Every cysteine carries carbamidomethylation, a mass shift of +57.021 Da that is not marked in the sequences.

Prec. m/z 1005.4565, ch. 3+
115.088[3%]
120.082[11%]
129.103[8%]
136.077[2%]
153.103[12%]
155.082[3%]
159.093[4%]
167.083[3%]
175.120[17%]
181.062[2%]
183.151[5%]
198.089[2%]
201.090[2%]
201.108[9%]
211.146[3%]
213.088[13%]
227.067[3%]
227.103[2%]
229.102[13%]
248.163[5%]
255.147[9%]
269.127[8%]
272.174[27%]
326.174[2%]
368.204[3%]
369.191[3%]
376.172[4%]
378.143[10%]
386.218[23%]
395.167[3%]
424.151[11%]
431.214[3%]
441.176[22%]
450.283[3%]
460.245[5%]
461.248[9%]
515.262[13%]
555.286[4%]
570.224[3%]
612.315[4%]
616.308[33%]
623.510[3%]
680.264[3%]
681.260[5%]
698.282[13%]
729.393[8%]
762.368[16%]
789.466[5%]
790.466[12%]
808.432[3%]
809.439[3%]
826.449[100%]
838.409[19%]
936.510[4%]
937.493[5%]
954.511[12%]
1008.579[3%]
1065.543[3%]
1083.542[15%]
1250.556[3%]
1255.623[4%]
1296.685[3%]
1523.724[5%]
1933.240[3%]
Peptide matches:
#1 [Carbamyl]-ACKPDLSAETPMFPGNGDEQPLTENPR, probability 90%
Chemical formula: C126H196N36O46S2
Monoisotopic mass: 3013.3546 Da
Precursor error: -2.3 ppm
Matched intensity: 70%
Measured neutral mass: 3013.348 Da
Stretches of unproven order: A1-F13, P14-D18
Fragment matches: 120.082 -> imm F, 155.082 -> internal PG, 175.120 -> y1, 183.151 -> internal PL-CO, 201.090 -> internal AE, 201.108 -> internal PM-CO, 211.146 -> internal PL, 213.088 -> internal PD, 229.102 -> internal PM, 255.147 -> y2-NH3, 269.127 -> internal PGN, 272.174 -> y2, 326.174 -> internal PDL, 368.204 -> y3-H2O, 369.191 -> y3-NH3, 376.172 -> internal PMF, 386.218 -> y3, 441.176 -> internal PGNGD, 515.262 -> y4, 570.224 -> internal PGNGDE, 616.308 -> y5, 729.393 -> y6, 762.368 -> y14++, 808.432 -> y7-H2O, 809.439 -> y7-H2O M+1, 826.449 -> y7, 936.510 -> y8-H2O, 937.493 -> y8-NH3, 954.511 -> y8, 1065.543 -> y9-H2O, 1083.542 -> y9, 1250.556 -> b23++, 1523.724 -> y14

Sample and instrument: Source organism: Homo sapiens. Proteolysis was carried out with trypsin. The fragments were produced by HCD.